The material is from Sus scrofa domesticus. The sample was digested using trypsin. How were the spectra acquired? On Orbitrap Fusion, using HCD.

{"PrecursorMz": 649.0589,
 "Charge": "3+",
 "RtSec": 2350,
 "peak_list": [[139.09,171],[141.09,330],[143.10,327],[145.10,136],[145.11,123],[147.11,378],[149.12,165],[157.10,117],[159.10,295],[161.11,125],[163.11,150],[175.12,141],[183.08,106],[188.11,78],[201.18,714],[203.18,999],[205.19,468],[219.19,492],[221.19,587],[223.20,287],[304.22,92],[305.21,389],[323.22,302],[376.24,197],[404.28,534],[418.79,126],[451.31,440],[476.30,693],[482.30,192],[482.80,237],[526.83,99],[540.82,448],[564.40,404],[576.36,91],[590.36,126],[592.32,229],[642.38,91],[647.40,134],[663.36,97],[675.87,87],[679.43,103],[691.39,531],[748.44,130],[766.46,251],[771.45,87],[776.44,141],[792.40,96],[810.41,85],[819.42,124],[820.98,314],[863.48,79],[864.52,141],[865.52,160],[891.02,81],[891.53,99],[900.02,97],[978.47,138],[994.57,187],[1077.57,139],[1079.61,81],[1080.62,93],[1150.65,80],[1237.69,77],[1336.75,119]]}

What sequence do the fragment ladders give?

The precursor, m/z 649.0589 with charge state 3+, has neutral mass 1944.155 Da.

y series | from C-terminus | start H2O + H+ (19.018):
y1 451.31: +432.29 = K(+304.21)
y2 564.40: +113.09 = L/I
y3 679.43: +115.03 = D
y4 766.46: +87.03 = S
y5 865.52: +99.06 = V
y6 994.57: +129.05 = E
Interval from the last y ion to the full peptide (MH+): 950.59 = a stretch of undetermined residues

Sequence with mass gaps: <950.59>EVSDLK(itraq8). Mass does not tell L from I, so L stands for either.

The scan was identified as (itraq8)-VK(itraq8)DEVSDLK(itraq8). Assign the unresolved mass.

(itraq8)-VK(itraq8)D weighs 950.601, for the gap of 950.59.
Peptide mass: 1944.166 Da (calculated).

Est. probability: 99%
Labelled peaks: {"451.31": "y_1+ +K(itraq8)", "564.40": "y_2+ +L", "679.43": "y_3+ +D", "766.46": "y_4+ +S", "865.52": "y_5+ +V", "994.57": "y_6+ +E", "771.45": "y_8++ +K(itraq8)D", "404.28": "b_1+ +(itraq8)-V", "418.79": "b_2++ +K(itraq8)", "476.30": "b_3++ +D", "540.82": "b_4++ +E", "590.36": "b_5++ +V", "691.39": "b_7++ +SD", "748.44": "y_4-H2O+", "776.44": "internal K(itraq8)DEV"}